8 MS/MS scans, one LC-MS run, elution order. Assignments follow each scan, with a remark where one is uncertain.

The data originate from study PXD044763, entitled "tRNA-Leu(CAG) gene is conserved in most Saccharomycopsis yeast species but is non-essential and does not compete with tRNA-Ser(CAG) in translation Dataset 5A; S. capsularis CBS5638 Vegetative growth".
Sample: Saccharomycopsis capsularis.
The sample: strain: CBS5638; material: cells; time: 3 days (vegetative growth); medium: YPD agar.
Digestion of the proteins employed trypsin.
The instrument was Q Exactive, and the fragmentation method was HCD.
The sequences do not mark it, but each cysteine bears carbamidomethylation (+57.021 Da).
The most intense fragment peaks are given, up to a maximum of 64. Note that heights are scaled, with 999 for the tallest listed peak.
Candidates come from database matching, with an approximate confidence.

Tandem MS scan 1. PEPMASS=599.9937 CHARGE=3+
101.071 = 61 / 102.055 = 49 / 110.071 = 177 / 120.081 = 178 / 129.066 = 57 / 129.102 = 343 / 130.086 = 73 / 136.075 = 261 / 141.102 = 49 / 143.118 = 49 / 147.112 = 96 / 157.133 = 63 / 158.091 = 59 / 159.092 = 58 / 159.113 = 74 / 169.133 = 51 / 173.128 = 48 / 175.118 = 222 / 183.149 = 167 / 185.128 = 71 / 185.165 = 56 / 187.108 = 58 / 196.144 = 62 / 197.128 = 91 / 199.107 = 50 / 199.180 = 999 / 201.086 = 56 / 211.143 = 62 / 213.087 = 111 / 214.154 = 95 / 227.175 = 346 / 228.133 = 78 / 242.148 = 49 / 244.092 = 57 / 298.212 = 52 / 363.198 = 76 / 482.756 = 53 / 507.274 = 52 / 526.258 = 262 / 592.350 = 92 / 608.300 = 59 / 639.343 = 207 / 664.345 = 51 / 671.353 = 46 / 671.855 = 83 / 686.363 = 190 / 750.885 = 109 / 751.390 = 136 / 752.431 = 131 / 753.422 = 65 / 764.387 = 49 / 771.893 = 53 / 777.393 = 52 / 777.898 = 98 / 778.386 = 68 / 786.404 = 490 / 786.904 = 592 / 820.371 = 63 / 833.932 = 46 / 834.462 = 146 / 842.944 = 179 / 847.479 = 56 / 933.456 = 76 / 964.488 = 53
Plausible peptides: {"LLAESGIKPDILFTSR + a potassium ion in place of a proton (+37.956 Da) (site open)": "toss-up, 40%"}
Fragment assignments: 102.055 = immonium E, 120.081 = immonium F, 158.091 = y1-17, 175.118 = y1, 199.180 = a2, 227.175 = b2, 298.212 = b3, 363.198 = y3, 686.363 = y12^2, 750.885 = y13^2, 751.390 = y13^2 iso1, 777.393 = y14-18^2, 777.898 = y14-18^2 iso1, 786.404 = y14^2, 786.904 = y14^2 iso1, 833.932 = y15-18^2, 842.944 = y15^2

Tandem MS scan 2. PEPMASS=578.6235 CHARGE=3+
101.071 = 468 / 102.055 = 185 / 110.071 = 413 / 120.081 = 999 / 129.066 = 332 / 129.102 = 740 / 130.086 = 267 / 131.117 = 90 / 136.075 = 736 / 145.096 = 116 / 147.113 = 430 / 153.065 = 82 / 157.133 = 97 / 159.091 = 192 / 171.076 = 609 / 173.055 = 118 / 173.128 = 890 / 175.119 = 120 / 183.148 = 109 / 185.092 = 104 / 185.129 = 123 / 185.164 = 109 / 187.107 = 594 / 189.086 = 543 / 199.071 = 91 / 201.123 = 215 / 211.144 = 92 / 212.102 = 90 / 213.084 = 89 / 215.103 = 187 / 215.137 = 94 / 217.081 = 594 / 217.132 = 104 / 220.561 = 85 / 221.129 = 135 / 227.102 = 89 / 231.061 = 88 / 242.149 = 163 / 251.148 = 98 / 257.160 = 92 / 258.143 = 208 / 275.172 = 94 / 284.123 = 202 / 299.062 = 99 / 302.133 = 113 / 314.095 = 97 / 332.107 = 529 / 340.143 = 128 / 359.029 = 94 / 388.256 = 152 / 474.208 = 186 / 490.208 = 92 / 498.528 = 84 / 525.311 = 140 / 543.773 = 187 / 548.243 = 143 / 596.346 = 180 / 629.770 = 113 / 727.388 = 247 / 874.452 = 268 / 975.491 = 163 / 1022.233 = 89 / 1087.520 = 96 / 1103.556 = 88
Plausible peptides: {"TDDVSLQTFMAHLQK": "near certain, 99%"}
Chemical formula: C75H120N20O25S
Monoisotopic mass: 1732.8454 Da
Precursor mass error: +1.9 ppm
Share of listed intensity explained: 51%
Source protein: Protein transport protein SEC23 (DASC09_014200, A0AAV5QHX8)
Residues the ladder does not order: T1-D2, V4-L6
Fragment assignments: 101.071 = immonium Q, 110.071 = immonium H, 120.081 = immonium F, 129.102 = y1-18, 130.086 = y1-17, 147.113 = y1, 189.086 = a2, 199.071 = b2-18, 217.081 = b2, 257.160 = y2-18, 258.143 = y2-17, 275.172 = y2, 284.123 = internal DVS-18, 302.133 = internal DVS, 314.095 = b3-18, 332.107 = b3, 340.143 = internal MAH, 388.256 = y3, 525.311 = y4, 543.773 = y9-17^2, 596.346 = y5, 727.388 = y6, 874.452 = y7, 975.491 = y8, 1103.556 = y9

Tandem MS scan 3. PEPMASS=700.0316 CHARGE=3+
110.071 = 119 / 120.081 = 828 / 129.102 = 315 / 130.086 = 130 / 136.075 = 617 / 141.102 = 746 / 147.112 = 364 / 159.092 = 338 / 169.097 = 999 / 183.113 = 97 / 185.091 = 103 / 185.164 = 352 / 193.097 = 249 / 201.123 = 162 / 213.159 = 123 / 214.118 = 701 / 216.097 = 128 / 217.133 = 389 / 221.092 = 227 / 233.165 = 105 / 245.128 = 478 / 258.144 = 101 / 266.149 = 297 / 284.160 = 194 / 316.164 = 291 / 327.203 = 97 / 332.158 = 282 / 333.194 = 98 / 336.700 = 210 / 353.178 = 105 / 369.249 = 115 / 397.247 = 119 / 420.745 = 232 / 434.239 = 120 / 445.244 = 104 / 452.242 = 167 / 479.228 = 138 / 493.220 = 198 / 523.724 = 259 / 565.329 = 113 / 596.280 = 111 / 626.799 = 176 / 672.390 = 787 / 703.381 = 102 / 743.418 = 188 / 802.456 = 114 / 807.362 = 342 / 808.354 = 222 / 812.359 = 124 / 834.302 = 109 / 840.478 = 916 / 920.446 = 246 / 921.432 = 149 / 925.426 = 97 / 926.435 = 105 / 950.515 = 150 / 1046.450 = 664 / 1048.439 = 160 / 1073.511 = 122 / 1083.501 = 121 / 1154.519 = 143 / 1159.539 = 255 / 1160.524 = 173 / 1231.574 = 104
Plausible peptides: {"APPVSMPASNSLWSPLDTVK with an M+1 precursor": "likely, 75%"}
Fragment assignments: 129.102 = y1-18, 130.086 = y1-17, 141.102 = a2, 147.112 = y1, 159.092 = immonium W, 169.097 = b2, 266.149 = b3, 284.160 = internal PVS, 336.700 = y6^2, 434.239 = b5-18, 672.390 = y6

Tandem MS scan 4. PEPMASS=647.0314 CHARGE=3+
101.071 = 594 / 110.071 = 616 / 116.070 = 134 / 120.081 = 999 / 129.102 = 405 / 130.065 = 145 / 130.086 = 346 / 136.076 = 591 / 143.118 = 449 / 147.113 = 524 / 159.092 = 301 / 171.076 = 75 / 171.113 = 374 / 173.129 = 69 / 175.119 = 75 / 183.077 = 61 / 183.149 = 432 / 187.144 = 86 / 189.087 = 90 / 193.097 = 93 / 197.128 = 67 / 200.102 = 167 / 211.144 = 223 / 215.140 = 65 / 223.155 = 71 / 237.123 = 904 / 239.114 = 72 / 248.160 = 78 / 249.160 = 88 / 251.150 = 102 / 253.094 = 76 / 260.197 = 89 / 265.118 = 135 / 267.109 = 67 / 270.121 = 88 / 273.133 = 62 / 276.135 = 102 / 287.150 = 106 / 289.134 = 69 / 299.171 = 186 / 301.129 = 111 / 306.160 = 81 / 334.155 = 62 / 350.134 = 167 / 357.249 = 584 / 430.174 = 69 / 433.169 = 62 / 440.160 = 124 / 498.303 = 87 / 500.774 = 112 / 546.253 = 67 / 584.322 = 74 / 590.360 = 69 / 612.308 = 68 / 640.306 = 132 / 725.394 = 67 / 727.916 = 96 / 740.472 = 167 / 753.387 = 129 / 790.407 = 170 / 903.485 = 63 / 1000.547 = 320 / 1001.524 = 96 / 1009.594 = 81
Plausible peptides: {"VAQWFQGITHTISIPIK": "near certain, 99%"}
Chemical formula: C92H143N23O23
Monoisotopic mass: 1938.0727 Da
Precursor mass error: -0.2 ppm
Share of listed intensity explained: 46%
Source protein: Protein ARG5,6, mitochondrial (DASC09_046410, A0AAV5QRF4)
Residues the ladder does not order: V1-A2, F5-Q6, G7-I8, T9-I14
Fragment assignments: 101.071 = immonium Q, 110.071 = immonium H, 120.081 = immonium F, 129.102 = y1-18, 130.086 = y1-17, 143.118 = a2, 147.113 = y1, 159.092 = immonium W, 171.113 = b2, 260.197 = y2, 299.171 = b3, 357.249 = y3, 590.360 = y11^2, 727.916 = y13^2, 1009.594 = y9

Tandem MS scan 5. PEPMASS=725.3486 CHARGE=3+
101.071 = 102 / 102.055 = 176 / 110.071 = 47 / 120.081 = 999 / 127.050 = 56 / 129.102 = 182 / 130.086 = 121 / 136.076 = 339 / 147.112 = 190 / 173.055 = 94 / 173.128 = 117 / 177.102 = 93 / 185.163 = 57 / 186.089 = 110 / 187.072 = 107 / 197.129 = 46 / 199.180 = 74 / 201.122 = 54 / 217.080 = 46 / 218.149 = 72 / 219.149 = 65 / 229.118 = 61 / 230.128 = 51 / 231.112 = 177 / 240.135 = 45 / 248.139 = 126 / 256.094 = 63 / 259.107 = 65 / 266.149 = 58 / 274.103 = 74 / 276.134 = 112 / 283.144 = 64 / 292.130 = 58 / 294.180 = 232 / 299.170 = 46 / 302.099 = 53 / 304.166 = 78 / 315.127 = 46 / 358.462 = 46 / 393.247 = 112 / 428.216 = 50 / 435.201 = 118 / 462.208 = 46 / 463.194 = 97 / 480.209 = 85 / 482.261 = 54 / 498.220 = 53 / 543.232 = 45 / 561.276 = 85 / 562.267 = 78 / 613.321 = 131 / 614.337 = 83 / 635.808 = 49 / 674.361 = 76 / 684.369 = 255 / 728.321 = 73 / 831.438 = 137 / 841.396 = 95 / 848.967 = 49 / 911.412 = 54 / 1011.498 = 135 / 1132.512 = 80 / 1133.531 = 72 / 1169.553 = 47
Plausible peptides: {"IGQEVEGDLVGDEFAGYVFK with an M+2 precursor": "very likely, 85%"}
Chemical formula: C99H146N22O33
Monoisotopic mass: 2171.0423 Da
Share of listed intensity explained: 48%
Source protein: 40S ribosomal protein S6 (DASC09_037600, A0AAV5QPE7)
Residues the ladder does not order: I1-Q3, V5-E13, A15-Y17
Fragment assignments: 101.071 = immonium Q, 102.055 = immonium E, 120.081 = immonium F, 129.102 = y1-18, 130.086 = y1-17, 136.076 = immonium Y, 147.112 = y1, 197.129 = y3^2, 276.134 = internal FAG, 292.130 = internal AGY, 294.180 = y2, 299.170 = b3, 302.099 = internal EGD, 315.127 = internal GQE, 393.247 = y3, 428.216 = b4, 684.369 = y6, 831.438 = y7

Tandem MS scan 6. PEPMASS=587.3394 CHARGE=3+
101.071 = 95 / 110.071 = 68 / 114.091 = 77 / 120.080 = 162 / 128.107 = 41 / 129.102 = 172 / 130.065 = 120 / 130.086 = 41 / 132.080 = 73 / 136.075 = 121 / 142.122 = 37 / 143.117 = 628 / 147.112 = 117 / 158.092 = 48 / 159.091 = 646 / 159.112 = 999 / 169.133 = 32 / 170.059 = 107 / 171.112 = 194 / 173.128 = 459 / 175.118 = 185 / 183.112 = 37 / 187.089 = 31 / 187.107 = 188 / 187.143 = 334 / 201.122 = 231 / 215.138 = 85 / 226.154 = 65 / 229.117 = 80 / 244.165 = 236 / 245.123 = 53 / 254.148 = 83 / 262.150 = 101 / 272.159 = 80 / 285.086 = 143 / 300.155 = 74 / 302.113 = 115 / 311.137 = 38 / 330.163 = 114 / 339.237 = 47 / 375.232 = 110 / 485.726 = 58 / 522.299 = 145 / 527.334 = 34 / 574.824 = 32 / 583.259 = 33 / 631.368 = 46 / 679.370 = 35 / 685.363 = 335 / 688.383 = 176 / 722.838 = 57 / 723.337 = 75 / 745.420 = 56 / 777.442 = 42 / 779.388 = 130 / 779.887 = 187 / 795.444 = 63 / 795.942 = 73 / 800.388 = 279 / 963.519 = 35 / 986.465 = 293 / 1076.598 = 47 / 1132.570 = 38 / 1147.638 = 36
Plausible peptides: {"GITIDIALWK(+14.02)FE(+14.02)TPK": "very likely, 85%"}
Chemical formula: C85H134N18O22
Monoisotopic mass: 1758.9920 Da
Precursor mass error: +2.5 ppm
Share of listed intensity explained: 35%
Source protein: Elongation factor 1-alpha (DASC09_009800, A0AAV5QFD5)
Residues the ladder does not order: G1-I2, D5-I6, K10-T13
Fragment assignments: 120.080 = immonium F, 129.102 = y1-18, 130.086 = y1-17, 143.117 = a2, 147.112 = y1, 159.091 = immonium W, 171.112 = b2, 226.154 = y2-18, 244.165 = y2, 254.148 = b3-18, 272.159 = b3, 300.155 = internal DIA, 330.163 = internal TID, 679.370 = y11-18^2, 688.383 = y11^2, 777.442 = y6, 795.444 = y13^2, 795.942 = y13^2 iso1, 963.519 = y7, 1076.598 = y8, 1147.638 = y9

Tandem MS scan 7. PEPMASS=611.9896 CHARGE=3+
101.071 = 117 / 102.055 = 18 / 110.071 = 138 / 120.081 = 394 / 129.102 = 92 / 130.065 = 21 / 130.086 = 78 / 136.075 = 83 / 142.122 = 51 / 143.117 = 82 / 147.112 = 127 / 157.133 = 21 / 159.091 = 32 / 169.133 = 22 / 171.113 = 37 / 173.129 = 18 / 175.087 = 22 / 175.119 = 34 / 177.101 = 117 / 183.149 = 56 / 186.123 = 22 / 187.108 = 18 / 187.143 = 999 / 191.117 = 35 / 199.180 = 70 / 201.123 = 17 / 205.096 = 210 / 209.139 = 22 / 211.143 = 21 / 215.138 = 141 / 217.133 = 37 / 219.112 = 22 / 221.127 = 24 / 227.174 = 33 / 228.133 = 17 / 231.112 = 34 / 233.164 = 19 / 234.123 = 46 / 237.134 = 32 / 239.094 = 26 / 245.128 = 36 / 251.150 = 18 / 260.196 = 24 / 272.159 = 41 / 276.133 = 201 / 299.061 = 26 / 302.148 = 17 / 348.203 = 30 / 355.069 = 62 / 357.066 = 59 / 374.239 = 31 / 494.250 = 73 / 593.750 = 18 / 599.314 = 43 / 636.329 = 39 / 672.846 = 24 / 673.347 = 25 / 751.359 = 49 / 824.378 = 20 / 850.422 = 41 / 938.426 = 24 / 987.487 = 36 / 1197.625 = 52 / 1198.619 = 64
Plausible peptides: {"GASDLNKGIMKGATDLNK with an M+1 precursor": "long shot, 35%"}
Fragment assignments: 101.071 = a2, 129.102 = y1-18, 130.086 = y1-17, 147.112 = y1, 374.239 = y3, 494.250 = b10^2, 672.846 = b14^2, 673.347 = b14^2 iso1, 987.487 = b10

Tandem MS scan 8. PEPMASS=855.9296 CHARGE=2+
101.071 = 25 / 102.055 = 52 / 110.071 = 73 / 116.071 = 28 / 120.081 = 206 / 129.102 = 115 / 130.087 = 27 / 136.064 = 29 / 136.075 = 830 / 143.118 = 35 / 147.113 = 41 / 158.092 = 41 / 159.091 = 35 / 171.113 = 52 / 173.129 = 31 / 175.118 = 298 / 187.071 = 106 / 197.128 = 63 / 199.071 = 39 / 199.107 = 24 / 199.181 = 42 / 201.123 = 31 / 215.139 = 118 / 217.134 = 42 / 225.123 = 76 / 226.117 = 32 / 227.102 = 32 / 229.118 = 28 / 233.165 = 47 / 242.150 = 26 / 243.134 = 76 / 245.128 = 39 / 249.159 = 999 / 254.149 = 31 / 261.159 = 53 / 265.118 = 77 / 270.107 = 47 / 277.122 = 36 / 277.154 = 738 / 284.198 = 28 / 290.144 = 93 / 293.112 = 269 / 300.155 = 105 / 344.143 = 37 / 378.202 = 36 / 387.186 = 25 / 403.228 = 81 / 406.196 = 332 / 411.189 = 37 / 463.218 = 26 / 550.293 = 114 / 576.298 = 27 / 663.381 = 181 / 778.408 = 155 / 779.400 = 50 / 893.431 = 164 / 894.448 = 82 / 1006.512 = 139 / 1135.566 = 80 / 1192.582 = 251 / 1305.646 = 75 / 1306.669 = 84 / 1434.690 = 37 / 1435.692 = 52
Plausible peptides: {"IYELGELDDLFIDR": "near certain, 99%"}
Chemical formula: C78H119N17O26
Monoisotopic mass: 1709.8512 Da
Precursor mass error: -3.8 ppm
Share of listed intensity explained: 84%
Source protein: Lipid-binding protein (DASC09_013650, A0AAV5QI27)
Residues the ladder does not order: I1-Y2
Fragment assignments: 102.055 = immonium E, 120.081 = immonium F, 136.075 = immonium Y, 143.118 = internal LG-28, 158.092 = y1-17, 171.113 = internal LG, 175.118 = y1, 187.071 = internal GE, 201.123 = internal LD-28, 215.139 = internal EL-28, 225.123 = internal EL-18, 229.118 = internal LD, 233.165 = internal LF-28, 243.134 = internal EL, 249.159 = a2, 261.159 = internal LF, 265.118 = internal YE-28, 277.154 = b2, 290.144 = y2, 293.112 = internal YE, 300.155 = internal ELG, 344.143 = internal LDD, 378.202 = a3, 403.228 = y3, 406.196 = b3, 463.218 = internal YELG, 550.293 = y4, 576.298 = b5, 663.381 = y5, 778.408 = y6, 893.431 = y7, 1006.512 = y8, 1135.566 = y9, 1192.582 = y10, 1305.646 = y11, 1434.690 = y12, 1435.692 = y12 iso1